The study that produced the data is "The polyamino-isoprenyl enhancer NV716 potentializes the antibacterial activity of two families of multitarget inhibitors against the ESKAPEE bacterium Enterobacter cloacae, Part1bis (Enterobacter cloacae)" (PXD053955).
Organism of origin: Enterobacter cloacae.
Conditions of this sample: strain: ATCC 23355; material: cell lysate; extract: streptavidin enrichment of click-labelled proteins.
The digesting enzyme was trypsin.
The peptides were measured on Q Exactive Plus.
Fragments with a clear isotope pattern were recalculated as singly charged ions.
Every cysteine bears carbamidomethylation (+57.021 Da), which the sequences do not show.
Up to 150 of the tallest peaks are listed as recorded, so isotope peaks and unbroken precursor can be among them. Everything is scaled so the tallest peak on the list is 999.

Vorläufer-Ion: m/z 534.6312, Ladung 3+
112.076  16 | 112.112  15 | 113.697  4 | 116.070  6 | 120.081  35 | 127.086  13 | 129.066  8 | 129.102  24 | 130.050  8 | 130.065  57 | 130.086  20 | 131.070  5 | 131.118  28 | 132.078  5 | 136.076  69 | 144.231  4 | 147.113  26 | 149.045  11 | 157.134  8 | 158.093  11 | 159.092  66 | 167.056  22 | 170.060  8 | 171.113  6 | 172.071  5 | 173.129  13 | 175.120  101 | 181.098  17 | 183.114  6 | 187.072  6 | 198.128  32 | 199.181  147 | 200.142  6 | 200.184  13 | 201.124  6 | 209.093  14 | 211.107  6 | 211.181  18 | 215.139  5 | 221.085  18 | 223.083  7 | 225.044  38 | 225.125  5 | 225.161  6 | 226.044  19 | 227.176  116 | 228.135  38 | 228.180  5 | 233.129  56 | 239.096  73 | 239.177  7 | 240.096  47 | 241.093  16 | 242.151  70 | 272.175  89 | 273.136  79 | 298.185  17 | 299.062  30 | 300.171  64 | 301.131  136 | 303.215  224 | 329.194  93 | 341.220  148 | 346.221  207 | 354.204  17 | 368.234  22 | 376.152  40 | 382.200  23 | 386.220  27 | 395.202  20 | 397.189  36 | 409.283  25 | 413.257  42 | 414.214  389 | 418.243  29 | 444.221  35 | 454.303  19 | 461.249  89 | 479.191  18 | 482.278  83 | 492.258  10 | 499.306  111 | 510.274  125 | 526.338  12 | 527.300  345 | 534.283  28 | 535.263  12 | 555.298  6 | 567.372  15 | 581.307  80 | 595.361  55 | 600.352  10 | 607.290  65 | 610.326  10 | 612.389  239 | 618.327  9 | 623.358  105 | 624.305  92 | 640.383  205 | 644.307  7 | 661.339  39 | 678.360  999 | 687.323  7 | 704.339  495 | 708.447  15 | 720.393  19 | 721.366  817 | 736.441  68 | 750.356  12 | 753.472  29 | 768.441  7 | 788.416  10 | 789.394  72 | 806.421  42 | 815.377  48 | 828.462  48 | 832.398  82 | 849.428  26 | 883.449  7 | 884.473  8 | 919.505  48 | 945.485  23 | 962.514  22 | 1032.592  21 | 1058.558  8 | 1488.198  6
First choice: ILNWLLQPYDK(carb)R
P(correct): 90%
Chemical formula: C75H116N20O19; Calculated mass: 1600.8726 Da; Intensity explained: 61%; Cleavages seen: 9 of 11; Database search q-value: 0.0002; Taxon: Enterobacter cloacae
Explained peaks:
136.076 → imm(Y)
158.093 → y(1)-NH3
159.092 → imm(W)
175.120 → y(1)
199.181 → a(2)
200.142 → LN-CO internal
200.184 → a(2) iso1
227.176 → b(2)
228.135 → LN internal
228.180 → b(2) iso1
242.151 → LQ internal
272.175 → WL-CO internal
273.136 → NW-CO internal
300.171 → WL internal
301.131 → NW internal
329.194 → y(2)-NH3
341.220 → b(3)
346.221 → y(2)
376.152 → PYD internal
413.257 → WLL internal
414.214 → LNW internal
444.221 → y(3)-NH3
461.249 → y(3)
499.306 → a(4)
510.274 → b(4)-NH3
527.300 → b(4)
607.290 → y(4)-NH3
612.389 → a(5)
623.358 → b(5)-NH3
640.383 → b(5)
704.339 → y(5)-NH3
721.366 → y(5)
736.441 → b(6)-NH3
753.472 → b(6)
832.398 → y(6)-NH3
849.428 → y(6)
945.485 → y(7)-NH3
962.514 → y(7)
1058.558 → y(8)-NH3